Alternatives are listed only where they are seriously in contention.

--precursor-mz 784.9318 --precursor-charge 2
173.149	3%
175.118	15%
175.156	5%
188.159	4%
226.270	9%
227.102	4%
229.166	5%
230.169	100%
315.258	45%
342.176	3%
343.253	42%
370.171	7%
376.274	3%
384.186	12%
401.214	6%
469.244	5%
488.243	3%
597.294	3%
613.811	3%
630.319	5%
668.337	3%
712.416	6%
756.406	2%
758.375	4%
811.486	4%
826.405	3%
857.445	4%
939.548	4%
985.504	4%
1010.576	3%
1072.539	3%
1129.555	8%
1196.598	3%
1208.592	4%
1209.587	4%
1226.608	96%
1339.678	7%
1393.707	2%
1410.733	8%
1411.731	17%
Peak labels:
- y1, 175.118
- int. PE, 227.102
- tag ion, 230.169
- a1, 315.258
- b1, 343.253
- int. PGSGA, 370.171
- y3-NH3, 384.186
- y3, 401.214
- y4, 488.243
- y13 2+, 613.811
- y6, 630.319
- b6, 712.416
- y7, 758.375
- b7, 811.486
- y8, 857.445
- b8, 939.548
- y10, 985.504
- b9, 1010.576
- y11, 1072.539
- y12, 1129.555
- y13-H2O, 1208.592
- y13-NH3, 1209.587
- y13, 1226.608
Match: [+229.1629]-LPGSGAVQAASPER
Chance of being right: 99%
PTMs: a TMT 6/10/11-plex tag on the N-terminus
Chemical formula: C64[13C]4H114N19[15N]O22
Monoisotopic mass: 1567.8521 Da
Intensity explained: 82%
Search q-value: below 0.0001
Source protein: Threonylcarbamoyl-AMP synthase (YRDC, Q86U90)
Position in protein: 50-63
Taxon: Homo sapiens
Precursor neutral mass: 1567.849 Da
Order taken from the database: G5-A6, P12-E13

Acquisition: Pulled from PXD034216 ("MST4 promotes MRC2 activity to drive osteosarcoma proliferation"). Taxonomy: Homo sapiens. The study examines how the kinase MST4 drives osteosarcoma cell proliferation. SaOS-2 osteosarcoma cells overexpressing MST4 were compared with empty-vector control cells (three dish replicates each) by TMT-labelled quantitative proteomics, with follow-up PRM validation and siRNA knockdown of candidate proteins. Digestion was done with trypsin. Note that the data were acquired on Orbitrap Fusion with HCD fragmentation.